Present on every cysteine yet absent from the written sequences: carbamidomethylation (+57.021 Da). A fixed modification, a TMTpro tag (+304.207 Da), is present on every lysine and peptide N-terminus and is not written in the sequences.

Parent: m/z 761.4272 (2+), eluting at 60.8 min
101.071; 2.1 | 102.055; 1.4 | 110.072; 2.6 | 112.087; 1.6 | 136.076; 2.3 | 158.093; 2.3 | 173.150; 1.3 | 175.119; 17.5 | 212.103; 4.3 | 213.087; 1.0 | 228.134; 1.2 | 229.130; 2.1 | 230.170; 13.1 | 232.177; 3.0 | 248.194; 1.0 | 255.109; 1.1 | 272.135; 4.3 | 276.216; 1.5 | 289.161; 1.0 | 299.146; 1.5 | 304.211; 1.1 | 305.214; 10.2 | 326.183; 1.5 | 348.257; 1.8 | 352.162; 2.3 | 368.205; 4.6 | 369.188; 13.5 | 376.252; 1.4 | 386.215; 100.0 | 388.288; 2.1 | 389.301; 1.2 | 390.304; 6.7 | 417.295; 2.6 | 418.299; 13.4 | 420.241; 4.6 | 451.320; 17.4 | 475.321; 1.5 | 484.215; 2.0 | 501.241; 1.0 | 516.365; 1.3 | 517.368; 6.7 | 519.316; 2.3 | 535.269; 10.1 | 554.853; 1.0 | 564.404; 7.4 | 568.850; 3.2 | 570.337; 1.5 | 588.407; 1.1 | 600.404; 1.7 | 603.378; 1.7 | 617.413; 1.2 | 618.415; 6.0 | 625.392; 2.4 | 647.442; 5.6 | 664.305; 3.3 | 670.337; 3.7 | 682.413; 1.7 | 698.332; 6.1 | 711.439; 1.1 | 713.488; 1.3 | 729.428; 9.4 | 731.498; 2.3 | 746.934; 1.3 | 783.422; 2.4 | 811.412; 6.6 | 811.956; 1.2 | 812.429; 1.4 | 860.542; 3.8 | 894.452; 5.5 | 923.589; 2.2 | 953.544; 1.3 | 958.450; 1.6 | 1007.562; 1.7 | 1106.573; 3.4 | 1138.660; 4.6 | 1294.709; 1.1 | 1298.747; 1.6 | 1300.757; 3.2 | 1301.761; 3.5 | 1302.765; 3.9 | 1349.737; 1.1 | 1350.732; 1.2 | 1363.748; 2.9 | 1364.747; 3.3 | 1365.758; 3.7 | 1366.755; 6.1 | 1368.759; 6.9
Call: DDYLM(+15.99)IK (0.90)
Mods: oxidation on M5
Formula: C56[13C]14H114N10[15N]4O20S
Theoretical neutral mass: 1520.8406 Da
Precursor mass error: -0.5 ppm
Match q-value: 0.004
Observed mass: 1520.840 Da
Order not shown by the fragments: none
Assignments: 136.076 is imm. Y | 305.214 is intact tag | 420.241 is b1 | 451.320 is y1 | 535.269 is b2 | 564.404 is y2 | 647.442 is y3-64 | 670.337 is a3 | 698.332 is b3 | 711.439 is y3 | 729.428 is p-64^2+ | 783.422 is a4 | 811.412 is b4 | 894.452 is b5-64 | 923.589 is y5-64 | 958.450 is b5

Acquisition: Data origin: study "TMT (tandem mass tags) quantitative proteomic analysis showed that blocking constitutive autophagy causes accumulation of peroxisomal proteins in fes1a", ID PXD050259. Organism: Arabidopsis thaliana. Proteins were digested with trypsin. Run on Q Exactive HF, fragmented with HCD.